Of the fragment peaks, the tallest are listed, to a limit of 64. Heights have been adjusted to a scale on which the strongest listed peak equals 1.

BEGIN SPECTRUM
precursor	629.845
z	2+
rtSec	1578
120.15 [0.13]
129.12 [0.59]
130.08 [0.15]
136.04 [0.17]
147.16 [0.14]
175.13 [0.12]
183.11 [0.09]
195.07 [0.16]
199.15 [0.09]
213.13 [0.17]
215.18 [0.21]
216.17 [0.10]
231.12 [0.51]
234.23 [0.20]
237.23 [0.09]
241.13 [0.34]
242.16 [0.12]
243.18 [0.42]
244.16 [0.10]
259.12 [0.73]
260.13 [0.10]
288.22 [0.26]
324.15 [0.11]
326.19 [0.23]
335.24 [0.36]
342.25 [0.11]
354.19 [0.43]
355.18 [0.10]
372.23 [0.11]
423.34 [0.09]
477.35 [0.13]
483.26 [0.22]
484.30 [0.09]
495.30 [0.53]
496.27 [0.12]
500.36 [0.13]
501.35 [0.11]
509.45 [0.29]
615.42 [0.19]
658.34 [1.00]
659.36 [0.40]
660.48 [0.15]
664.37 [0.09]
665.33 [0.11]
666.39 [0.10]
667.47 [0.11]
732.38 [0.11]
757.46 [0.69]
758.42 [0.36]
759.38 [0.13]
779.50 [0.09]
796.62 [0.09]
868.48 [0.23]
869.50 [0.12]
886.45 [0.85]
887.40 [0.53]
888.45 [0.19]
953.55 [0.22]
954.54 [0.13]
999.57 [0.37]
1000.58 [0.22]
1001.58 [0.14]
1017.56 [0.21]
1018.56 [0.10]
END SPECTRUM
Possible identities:
1. LMKEKEQQPK (confidence 90%)
2. QMSPTVNQILK (confidence 5%)
More than one peptide fits the precursor and some of the fragments.
Modified residues: none | Chemical formula: C54H95N15O17S | Bonds covered: 5 of 9 | Neutral mass: 1257.675 Da | Order taken from the database: L1-K3, K5-E6, Q8-P9
Ions assigned, taking the likeliest candidate: {"129.12": "y1-H2O+", "147.16": "y1+", "354.19": "y3-H2O+", "372.23": "y3+", "483.26": "y4-NH3+", "500.36": "y4+", "757.46": "y6+", "758.42": "y6+ M+1", "868.48": "y7-H2O+", "869.50": "y7-H2O+ M+1", "886.45": "y7+"}

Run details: Origin (species): Exaiptasia diaphana. The sample: material: host tissue fraction (symbionts removed). Protein digestion was performed with trypsin. Spectra were recorded on Orbitrap Fusion Lumos using HCD fragmentation. MS2 resolution: low (0.5 m/z tolerance).